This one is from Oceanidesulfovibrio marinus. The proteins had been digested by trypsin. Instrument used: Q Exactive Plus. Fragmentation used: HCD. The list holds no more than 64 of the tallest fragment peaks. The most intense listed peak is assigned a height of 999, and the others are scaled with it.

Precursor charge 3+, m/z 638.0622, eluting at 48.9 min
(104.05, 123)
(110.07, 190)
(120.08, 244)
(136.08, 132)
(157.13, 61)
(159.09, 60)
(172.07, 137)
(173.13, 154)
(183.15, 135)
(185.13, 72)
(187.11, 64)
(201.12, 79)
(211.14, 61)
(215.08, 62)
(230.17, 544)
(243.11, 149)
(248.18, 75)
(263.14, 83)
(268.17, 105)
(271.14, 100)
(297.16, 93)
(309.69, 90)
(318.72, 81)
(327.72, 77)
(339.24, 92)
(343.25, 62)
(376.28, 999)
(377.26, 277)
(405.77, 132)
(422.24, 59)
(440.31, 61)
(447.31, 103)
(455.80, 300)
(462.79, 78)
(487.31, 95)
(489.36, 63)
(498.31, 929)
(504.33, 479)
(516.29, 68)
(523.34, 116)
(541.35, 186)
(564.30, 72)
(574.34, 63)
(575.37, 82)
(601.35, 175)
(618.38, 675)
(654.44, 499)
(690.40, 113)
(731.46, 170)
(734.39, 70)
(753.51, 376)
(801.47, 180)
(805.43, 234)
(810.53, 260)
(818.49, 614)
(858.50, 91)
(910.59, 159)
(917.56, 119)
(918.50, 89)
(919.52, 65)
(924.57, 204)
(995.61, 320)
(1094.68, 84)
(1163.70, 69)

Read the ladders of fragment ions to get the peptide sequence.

The 3+ precursor at m/z 638.0622 corresponds to a neutral mass of 1911.165 Da.

y series, read from the C-terminus, beginning at water plus a proton (19.018):
y1 376.28: +357.26 = K(+229.16)
y2 504.33: +128.05 = Q
y3 618.38: +114.05 = N
y4 731.46: +113.08 = L/I
y5 818.49: +87.03 = S
y6 917.56: +99.07 = V
Taking the last y ion from MH+ leaves 994.61 = a gap of unknown composition

b ladder (N-terminus first), start = proton (1.007):
b2 440.31: +439.30 = a gap, perhaps L/I + P, after taking off the terminal +229.16
b3 541.35: +101.04 = T
b4 654.44: +113.09 = L/I
b5 753.51: +99.07 = V
b6 810.53: +57.02 = G
b7 924.57: +114.04 = N
b8 995.61: +71.04 = A
b9 1094.68: +99.07 = V

The steps fix {439.30}TLVGNAVSLNQK[TMT6plex], where a mass stands for residues that they leave open. L stands for leucine or isoleucine, which have the same mass.

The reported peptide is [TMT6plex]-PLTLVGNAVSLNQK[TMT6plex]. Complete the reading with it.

The gap of 439.30 is [TMT6plex]-PL, calculated 439.300.
The peptide's calculated mass is 1911.156 Da.

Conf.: almost certain
Ions assigned: 376.28 y1, 618.38 y3, 818.49 y5, 230.17 intact tag, 654.44 b4, 504.33 y2, 753.51 b5, 995.61 b8, 810.53 b6, 924.57 b7, 541.35 b3, 801.47 y5-17, 601.35 y3-17, 731.46 y4, 173.13 internal-SL-28, 243.11 internal-NQ, 172.07 internal-GN, 917.56 y6, 523.34 b3-18, 271.14 internal-VGN, 487.31 y2-17, 309.69 y3^2, 1094.68 b9, 201.12 internal-SL, 1163.70 b10-18, 187.11 internal-VS, 440.31 b2